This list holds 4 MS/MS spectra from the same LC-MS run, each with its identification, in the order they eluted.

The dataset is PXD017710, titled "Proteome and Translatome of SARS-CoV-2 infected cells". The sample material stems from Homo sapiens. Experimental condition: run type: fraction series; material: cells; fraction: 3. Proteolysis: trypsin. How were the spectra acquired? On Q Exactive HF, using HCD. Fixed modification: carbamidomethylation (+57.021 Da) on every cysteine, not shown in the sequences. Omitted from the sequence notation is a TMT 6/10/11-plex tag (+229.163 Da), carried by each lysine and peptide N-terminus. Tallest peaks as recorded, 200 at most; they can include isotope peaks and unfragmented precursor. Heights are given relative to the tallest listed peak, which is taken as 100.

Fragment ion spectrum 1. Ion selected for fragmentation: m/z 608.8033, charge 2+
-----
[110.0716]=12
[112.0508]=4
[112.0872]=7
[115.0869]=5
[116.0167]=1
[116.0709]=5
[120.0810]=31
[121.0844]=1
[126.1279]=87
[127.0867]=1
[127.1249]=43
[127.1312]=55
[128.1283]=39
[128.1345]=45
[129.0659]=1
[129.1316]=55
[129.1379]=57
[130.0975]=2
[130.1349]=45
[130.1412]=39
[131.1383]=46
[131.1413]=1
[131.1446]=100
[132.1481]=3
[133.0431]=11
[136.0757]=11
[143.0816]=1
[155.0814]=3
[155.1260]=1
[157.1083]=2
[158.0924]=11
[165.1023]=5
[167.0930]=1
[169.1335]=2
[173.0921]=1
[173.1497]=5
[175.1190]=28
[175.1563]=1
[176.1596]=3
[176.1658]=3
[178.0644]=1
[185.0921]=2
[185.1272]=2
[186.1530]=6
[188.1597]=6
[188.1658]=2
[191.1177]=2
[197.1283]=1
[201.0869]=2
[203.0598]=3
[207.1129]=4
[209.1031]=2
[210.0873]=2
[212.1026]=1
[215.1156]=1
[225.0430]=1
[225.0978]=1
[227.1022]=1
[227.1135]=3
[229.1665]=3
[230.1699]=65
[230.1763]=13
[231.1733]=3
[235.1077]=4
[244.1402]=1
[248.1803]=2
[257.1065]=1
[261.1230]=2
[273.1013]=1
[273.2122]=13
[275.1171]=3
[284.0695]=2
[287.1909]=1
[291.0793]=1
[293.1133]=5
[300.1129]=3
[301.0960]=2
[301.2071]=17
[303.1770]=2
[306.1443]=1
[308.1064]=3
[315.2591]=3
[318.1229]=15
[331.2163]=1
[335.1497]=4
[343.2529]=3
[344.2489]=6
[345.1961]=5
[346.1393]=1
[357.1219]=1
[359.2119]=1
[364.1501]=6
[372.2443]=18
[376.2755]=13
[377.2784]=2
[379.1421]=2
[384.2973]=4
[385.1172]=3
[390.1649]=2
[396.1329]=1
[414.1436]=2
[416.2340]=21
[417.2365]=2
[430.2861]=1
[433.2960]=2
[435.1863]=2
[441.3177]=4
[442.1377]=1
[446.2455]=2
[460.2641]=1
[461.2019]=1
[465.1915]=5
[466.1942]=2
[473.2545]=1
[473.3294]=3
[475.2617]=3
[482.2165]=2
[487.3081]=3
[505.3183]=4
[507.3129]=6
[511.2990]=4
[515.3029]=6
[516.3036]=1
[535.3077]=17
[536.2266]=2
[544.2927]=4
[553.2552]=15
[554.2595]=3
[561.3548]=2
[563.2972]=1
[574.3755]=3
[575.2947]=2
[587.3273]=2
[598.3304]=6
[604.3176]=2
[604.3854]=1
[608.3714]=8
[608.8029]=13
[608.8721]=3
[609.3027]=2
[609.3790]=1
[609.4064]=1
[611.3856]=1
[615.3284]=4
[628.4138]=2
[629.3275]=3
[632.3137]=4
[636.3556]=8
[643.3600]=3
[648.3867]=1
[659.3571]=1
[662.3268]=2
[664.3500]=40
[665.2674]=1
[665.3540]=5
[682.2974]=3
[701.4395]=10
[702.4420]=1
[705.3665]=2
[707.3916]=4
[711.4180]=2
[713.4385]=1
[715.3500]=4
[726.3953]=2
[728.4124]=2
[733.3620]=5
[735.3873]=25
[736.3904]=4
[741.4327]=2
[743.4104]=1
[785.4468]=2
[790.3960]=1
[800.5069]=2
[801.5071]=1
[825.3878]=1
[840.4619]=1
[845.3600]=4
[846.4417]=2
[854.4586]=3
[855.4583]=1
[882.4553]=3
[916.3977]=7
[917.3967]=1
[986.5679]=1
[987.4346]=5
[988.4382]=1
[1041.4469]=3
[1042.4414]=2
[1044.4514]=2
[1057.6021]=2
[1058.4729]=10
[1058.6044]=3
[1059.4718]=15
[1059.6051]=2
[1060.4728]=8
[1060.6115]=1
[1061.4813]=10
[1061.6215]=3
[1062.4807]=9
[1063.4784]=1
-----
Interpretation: AAYEAFCR, probability 0.99
PTMs: only the fixed ones
Formula: C51[13C]4H82N13[15N]O15S
Calculated monoisotopic mass: 1215.5909 Da
Bond coverage: 7 of 7
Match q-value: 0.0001
Fragment ions: 112.0872: immonium R-NH3, 120.0810: immonium F, 121.0844: immonium F 13C, 126.1279: tag reporter, 127.1249: tag reporter, 127.1312: tag reporter, 128.1283: tag reporter, 128.1345: tag reporter, 129.1316: tag reporter, 129.1379: tag reporter, 130.1349: tag reporter, 130.1412: tag reporter, 131.1383: tag reporter, 131.1413: tag reporter, 131.1446: tag reporter, 132.1481: tag reporter 13C, 133.0431: immonium C(cam), 136.0757: immonium Y, 157.1083: y1-H2O, 158.0924: y1-NH3, 173.0921: EA-CO internal, 175.1190: y1, 201.0869: EA internal, 207.1129: AY-CO internal, 230.1699: intact tag, 231.1733: intact tag 13C, 235.1077: AY internal, 273.2122: a1, 293.1133: YE internal, 301.2071: b1, 308.1064: FC internal, 318.1229: y2-NH3, 335.1497: y2, 344.2489: a2, 346.1393: AYE-H2O internal, 364.1501: AYE internal, 372.2443: b2, 379.1421: AFC internal, 435.1863: AYEA internal, 465.1915: y3-NH3, 466.1942: y3-NH3 13C, 482.2165: y3, 507.3129: a3, 535.3077: b3, 536.2266: y4-NH3, 553.2552: y4, 554.2595: y4 13C, 608.8029: p(2+), 609.3027: p(2+) 13C, 636.3556: a4, 664.3500: b4, 665.2674: y5-NH3, 665.3540: b4 13C, 682.2974: y5, 707.3916: a5, 735.3873: b5, 736.3904: b5 13C, 845.3600: y6, 854.4586: a6, 855.4583: a6 13C, 882.4553: b6, 916.3977: y7, 917.3967: y7 13C

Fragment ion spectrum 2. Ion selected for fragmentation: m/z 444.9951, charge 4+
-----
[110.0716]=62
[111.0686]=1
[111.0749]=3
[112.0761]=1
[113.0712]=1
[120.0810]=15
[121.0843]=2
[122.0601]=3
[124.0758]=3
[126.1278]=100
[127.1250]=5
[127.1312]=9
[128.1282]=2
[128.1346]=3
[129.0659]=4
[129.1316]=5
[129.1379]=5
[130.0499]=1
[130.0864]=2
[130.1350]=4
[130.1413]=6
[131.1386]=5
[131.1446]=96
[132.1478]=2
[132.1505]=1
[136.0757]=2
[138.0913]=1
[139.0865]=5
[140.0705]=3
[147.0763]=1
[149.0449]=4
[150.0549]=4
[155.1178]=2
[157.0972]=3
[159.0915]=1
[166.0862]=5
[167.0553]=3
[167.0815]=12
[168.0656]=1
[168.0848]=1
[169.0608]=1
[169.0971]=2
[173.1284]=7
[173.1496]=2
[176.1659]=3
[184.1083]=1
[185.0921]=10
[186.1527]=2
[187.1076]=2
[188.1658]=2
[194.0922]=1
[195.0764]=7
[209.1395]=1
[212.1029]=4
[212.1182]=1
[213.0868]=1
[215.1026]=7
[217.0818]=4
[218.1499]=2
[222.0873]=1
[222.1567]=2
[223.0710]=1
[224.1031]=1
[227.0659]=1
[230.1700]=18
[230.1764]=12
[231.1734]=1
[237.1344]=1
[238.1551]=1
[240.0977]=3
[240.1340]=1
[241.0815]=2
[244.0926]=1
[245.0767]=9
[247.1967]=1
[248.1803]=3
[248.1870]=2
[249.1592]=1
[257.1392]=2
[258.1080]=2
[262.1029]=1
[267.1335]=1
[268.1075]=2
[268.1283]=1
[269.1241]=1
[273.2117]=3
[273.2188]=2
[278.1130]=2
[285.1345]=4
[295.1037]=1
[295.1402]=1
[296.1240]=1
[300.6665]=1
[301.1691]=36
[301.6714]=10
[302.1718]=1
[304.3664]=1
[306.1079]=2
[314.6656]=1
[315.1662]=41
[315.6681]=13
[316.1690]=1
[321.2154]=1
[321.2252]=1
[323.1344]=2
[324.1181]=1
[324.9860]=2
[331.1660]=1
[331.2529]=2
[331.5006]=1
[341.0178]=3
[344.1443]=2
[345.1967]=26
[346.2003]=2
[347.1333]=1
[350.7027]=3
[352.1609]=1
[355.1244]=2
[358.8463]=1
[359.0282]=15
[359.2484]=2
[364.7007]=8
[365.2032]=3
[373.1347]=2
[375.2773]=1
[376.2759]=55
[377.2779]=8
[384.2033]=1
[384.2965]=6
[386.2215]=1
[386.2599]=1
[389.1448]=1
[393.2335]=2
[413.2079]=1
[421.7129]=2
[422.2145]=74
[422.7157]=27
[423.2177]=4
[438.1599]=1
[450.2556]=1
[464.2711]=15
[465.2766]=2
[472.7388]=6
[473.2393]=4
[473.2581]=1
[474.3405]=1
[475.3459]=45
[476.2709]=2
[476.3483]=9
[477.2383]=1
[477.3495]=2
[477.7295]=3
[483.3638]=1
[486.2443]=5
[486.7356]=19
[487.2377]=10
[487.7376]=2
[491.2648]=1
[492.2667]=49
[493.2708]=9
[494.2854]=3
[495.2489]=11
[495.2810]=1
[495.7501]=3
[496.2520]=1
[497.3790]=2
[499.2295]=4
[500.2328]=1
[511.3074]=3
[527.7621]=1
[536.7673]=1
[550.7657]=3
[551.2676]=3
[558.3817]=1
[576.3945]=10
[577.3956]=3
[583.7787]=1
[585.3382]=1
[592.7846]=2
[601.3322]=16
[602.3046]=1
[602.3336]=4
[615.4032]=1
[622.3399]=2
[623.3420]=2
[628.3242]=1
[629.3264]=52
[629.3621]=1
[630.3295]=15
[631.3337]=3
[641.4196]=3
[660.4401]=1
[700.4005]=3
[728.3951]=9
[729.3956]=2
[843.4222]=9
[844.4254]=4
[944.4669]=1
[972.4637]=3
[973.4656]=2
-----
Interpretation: DFHVDEQTTVK, probability 0.99
PTMs: only the fixed ones
Formula: C73[13C]8H127N17[15N]2O25
Calculated monoisotopic mass: 1775.9460 Da
Bond coverage: 10 of 10
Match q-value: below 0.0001
Fragment ions: 110.0716: immonium H, 111.0749: immonium H 13C, 120.0810: immonium F, 121.0843: immonium F 13C, 126.1278: tag reporter, 127.1250: tag reporter, 127.1312: tag reporter, 128.1282: tag reporter, 128.1346: tag reporter, 129.1316: tag reporter, 129.1379: tag reporter, 130.1350: tag reporter, 130.1413: tag reporter, 131.1386: tag reporter, 131.1446: tag reporter, 132.1478: tag reporter 13C, 187.1076: VD-CO internal, 209.1395: HV-CO internal, 215.1026: VD internal, 217.0818: DE-CO internal, 227.0659: DE-H2O internal, 230.1700: intact tag, 231.1734: intact tag 13C, 237.1344: HV internal, 240.0977: EQ-H2O internal, 245.0767: DE internal, 257.1392: FH-CO internal, 258.1080: EQ internal, 285.1345: FH internal, 302.1718: TTV internal, 315.1662: b3(2+), 315.6681: b3(2+) 13C, 316.1690: b3(2+) 13C2, 344.1443: VDE internal, 345.1967: b1, 346.2003: b1 13C, 352.1609: HVD internal, 355.1244: DEQ-H2O internal, 359.2484: y1-NH3, 364.7007: b4(2+), 365.2032: b4(2+) 13C, 373.1347: DEQ internal, 376.2759: y1, 377.2779: y1 13C, 384.2033: FHV internal, 413.2079: b5-H2O(2+), 422.2145: b5(2+), 422.7157: b5(2+) 13C, 423.2177: b5(2+) 13C2, 464.2711: a2, 465.2766: a2 13C, 475.3459: y2, 476.3483: y2 13C, 477.3495: y2 13C2, 477.7295: b6-H2O(2+), 486.7356: b6(2+), 487.2377: b6(2+) 13C, 487.7376: b6(2+) 13C2, 492.2667: b2, 493.2708: b2 13C, 499.2295: FHVD internal, 500.2328: FHVD internal 13C, 550.7657: b7(2+), 551.2676: b7(2+) 13C, 558.3817: y3-H2O, 576.3945: y3, 577.3956: y3 13C, 601.3322: a3, 602.3336: a3 13C, 629.3264: b3, 630.3295: b3 13C, 631.3337: b3 13C2, 700.4005: a4, 728.3951: b4, 729.3956: b4 13C, 843.4222: b5, 844.4254: b5 13C, 944.4669: a6, 972.4637: b6, 973.4656: b6 13C

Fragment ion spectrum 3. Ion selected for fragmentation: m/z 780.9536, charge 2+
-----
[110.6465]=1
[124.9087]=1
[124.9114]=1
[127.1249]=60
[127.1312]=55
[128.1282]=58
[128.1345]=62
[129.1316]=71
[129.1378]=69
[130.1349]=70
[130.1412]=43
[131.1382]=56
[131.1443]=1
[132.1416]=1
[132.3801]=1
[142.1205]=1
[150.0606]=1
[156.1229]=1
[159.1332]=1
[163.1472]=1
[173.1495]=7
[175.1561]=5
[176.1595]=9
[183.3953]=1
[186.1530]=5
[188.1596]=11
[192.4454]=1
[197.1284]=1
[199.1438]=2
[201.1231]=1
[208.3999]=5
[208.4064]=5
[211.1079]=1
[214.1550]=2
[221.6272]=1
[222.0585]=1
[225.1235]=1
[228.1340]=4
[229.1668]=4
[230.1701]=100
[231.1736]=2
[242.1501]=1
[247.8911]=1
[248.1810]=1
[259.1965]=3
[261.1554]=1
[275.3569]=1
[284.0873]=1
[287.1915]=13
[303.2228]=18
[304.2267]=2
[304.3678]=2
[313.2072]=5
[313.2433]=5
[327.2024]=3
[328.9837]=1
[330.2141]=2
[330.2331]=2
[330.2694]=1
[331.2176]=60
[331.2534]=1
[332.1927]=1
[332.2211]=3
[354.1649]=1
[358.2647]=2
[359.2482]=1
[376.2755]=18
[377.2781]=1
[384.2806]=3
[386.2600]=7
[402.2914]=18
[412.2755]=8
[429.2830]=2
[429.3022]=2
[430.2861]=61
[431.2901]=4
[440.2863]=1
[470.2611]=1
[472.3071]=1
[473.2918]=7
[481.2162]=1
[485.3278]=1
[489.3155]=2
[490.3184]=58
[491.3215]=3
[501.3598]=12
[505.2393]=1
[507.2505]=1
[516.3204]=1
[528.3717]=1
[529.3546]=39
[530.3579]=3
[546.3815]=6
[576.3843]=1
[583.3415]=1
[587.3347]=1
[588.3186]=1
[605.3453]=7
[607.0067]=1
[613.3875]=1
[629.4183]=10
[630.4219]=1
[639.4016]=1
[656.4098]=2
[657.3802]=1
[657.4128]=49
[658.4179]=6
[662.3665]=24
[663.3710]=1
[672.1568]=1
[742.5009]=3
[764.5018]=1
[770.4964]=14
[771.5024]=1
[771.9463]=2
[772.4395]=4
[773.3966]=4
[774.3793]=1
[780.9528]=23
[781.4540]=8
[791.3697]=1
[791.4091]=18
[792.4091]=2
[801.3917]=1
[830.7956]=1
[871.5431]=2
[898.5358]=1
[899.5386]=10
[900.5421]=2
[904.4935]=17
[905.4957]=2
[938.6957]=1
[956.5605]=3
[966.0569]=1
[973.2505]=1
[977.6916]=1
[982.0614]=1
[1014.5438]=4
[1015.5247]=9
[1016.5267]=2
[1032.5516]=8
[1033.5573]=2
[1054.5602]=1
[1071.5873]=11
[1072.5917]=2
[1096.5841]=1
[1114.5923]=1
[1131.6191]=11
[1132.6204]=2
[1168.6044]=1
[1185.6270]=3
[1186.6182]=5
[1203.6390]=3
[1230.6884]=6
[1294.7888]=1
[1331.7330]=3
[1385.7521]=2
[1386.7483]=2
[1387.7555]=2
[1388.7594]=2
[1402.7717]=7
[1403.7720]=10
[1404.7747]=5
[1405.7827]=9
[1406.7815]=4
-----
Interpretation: TVVQLEGDNK, probability 0.99
PTMs: only the fixed ones
Formula: C62[13C]8H119N15[15N]2O22
Calculated monoisotopic mass: 1559.8925 Da
Bond coverage: 9 of 9
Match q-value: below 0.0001
Fragment ions: 127.1249: tag reporter, 127.1312: tag reporter, 128.1282: tag reporter, 128.1345: tag reporter, 129.1316: tag reporter, 129.1378: tag reporter, 130.1349: tag reporter, 130.1412: tag reporter, 131.1382: tag reporter, 131.1443: tag reporter, 132.1416: tag reporter 13C, 199.1438: VV internal, 214.1550: QL-CO internal, 228.1340: VQ internal, 230.1701: intact tag, 231.1736: intact tag 13C, 242.1501: QL internal, 303.2228: a1, 304.2267: a1 13C, 327.2024: VVQ internal, 331.2176: b1, 332.2211: b1 13C, 358.2647: y1-H2O, 359.2482: y1-NH3, 376.2755: y1, 377.2781: y1 13C, 402.2914: a2, 412.2755: b2-H2O, 430.2861: b2, 431.2901: b2 13C, 440.2863: VVQL internal, 470.2611: VQLE internal, 472.3071: y2-H2O, 473.2918: y2-NH3, 490.3184: y2, 491.3215: y2 13C, 501.3598: a3, 529.3546: b3, 530.3579: b3 13C, 587.3347: y3-H2O, 588.3186: y3-NH3, 605.3453: y3, 629.4183: a4, 630.4219: a4 13C, 639.4016: b4-H2O, 657.4128: b4, 658.4179: b4 13C, 662.3665: y4, 663.3710: y4 13C, 742.5009: a5, 770.4964: b5, 771.5024: b5 13C, 771.9463: p-H2O(2+), 772.4395: p-NH3(2+), 773.3966: y5-H2O, 774.3793: y5-NH3, 780.9528: p(2+), 781.4540: p(2+) 13C, 791.4091: y5, 792.4091: y5 13C, 871.5431: a6, 899.5386: b6, 900.5421: b6 13C, 904.4935: y6, 905.4957: y6 13C, 956.5605: b7, 1014.5438: y7-H2O, 1015.5247: y7-NH3, 1016.5267: y7-NH3 13C, 1032.5516: y7, 1033.5573: y7 13C, 1054.5602: b8-NH3, 1071.5873: b8, 1072.5917: b8 13C, 1114.5923: y8-NH3, 1131.6191: y8, 1132.6204: y8 13C, 1168.6044: b9-NH3, 1185.6270: b9, 1230.6884: y9

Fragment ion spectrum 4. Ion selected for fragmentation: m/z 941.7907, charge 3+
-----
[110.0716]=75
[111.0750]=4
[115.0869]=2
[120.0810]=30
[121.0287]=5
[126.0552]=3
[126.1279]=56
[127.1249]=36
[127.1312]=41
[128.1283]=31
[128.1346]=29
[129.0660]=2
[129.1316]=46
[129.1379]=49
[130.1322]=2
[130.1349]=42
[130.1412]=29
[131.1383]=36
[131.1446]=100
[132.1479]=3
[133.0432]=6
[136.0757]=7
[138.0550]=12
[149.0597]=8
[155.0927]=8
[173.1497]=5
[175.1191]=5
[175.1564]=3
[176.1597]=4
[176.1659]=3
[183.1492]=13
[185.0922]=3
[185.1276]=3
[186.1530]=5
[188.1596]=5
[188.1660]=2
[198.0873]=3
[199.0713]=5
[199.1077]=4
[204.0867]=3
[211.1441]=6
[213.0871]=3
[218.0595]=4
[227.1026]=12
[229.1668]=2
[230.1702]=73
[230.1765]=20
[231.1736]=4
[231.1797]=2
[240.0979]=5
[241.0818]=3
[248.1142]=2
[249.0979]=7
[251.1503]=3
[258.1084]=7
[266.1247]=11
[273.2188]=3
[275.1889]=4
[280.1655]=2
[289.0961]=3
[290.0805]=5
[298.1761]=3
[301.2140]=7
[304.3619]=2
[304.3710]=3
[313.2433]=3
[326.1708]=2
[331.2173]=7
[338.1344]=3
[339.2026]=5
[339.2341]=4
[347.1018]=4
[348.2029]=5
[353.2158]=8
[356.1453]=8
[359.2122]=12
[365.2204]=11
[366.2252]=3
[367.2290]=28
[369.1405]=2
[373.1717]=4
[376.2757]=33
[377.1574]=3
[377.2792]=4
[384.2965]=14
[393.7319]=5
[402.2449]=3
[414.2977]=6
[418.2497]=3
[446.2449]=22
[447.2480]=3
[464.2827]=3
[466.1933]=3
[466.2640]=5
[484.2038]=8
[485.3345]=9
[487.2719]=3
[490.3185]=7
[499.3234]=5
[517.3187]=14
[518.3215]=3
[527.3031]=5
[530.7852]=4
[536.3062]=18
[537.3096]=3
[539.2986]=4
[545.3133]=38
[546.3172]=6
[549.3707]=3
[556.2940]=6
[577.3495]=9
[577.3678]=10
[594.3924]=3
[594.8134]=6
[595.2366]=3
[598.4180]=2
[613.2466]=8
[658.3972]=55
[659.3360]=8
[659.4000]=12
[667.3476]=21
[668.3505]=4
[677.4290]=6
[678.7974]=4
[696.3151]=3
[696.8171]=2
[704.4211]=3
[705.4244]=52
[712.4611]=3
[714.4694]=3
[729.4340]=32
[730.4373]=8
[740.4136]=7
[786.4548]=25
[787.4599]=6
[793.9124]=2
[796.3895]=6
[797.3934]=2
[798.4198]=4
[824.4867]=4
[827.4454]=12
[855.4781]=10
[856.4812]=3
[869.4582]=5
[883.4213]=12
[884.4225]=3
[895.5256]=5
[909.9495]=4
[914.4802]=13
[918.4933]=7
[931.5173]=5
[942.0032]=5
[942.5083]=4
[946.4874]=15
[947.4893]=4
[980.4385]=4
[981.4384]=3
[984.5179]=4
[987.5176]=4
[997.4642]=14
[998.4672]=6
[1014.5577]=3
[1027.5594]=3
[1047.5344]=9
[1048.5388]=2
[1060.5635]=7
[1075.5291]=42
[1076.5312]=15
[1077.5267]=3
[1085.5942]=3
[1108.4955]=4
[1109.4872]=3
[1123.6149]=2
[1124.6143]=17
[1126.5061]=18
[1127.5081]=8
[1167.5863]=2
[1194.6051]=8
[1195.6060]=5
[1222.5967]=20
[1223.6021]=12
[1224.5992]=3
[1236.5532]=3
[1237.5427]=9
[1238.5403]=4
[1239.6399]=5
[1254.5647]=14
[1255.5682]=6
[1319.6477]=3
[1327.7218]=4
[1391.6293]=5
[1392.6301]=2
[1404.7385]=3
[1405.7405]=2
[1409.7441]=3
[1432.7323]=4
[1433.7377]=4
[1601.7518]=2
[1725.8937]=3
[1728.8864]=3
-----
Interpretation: ESVLAGCEFPLHQENSEMCK, probability 0.99
PTMs: only the fixed ones
Formula: C114[13C]8H193N29[15N]2O39S3
Calculated monoisotopic mass: 2822.3443 Da
Bond coverage: 19 of 19
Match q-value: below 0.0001
Fragment ions: 110.0716: immonium H, 111.0750: immonium H 13C, 120.0810: immonium F, 126.1279: tag reporter, 127.1249: tag reporter, 127.1312: tag reporter, 128.1283: tag reporter, 128.1346: tag reporter, 129.0660: AG internal, 129.1316: tag reporter, 129.1379: tag reporter, 130.1322: tag reporter, 130.1349: tag reporter, 130.1412: tag reporter, 131.1383: tag reporter, 131.1446: tag reporter, 132.1479: tag reporter 13C, 133.0432: immonium C(cam), 183.1492: PL-CO internal, 185.1276: LA internal, 211.1441: PL internal, 218.0595: GC internal, 230.1702: intact tag, 231.1736: intact tag 13C, 240.0979: QE-H2O internal, 251.1503: LH internal, 258.1084: QE internal, 266.1247: HQ internal, 289.0961: AGC internal, 290.0805: CE internal, 331.2173: a1, 347.1018: GCE internal, 348.2029: PLH internal, 359.2122: b1, 376.2757: y1, 377.2792: y1 13C, 418.2497: a2, 446.2449: b2, 447.2480: b2 13C, 517.3187: a3, 518.3215: a3 13C, 527.3031: b3-H2O, 536.3062: y2, 537.3096: y2 13C, 545.3133: b3, 546.3172: b3 13C, 658.3972: b4, 659.4000: b4 13C, 667.3476: y3, 668.3505: y3 13C, 696.3151: y9(2+), 696.8171: y9(2+) 13C, 729.4340: b5, 730.4373: b5 13C, 786.4548: b6, 787.4599: b6 13C, 796.3895: y4, 797.3934: y4 13C, 883.4213: y5, 884.4225: y5 13C, 918.4933: a7, 946.4874: b7, 947.4893: b7 13C, 980.4385: y6-NH3, 981.4384: y6-NH3 13C, 997.4642: y6, 998.4672: y6 13C, 1047.5344: a8, 1048.5388: a8 13C, 1075.5291: b8, 1076.5312: b8 13C, 1077.5267: b8 13C2, 1108.4955: y7-H2O, 1126.5061: y7, 1127.5081: y7 13C, 1194.6051: a9, 1195.6060: a9 13C, 1222.5967: b9, 1223.6021: b9 13C, 1224.5992: b9 13C2, 1236.5532: y8-H2O, 1237.5427: y8-NH3, 1238.5403: y8-NH3 13C, 1254.5647: y8, 1255.5682: y8 13C, 1319.6477: b10, 1391.6293: y9, 1392.6301: y9 13C, 1404.7385: a11, 1405.7405: a11 13C, 1432.7323: b11, 1433.7377: b11 13C, 1601.7518: y11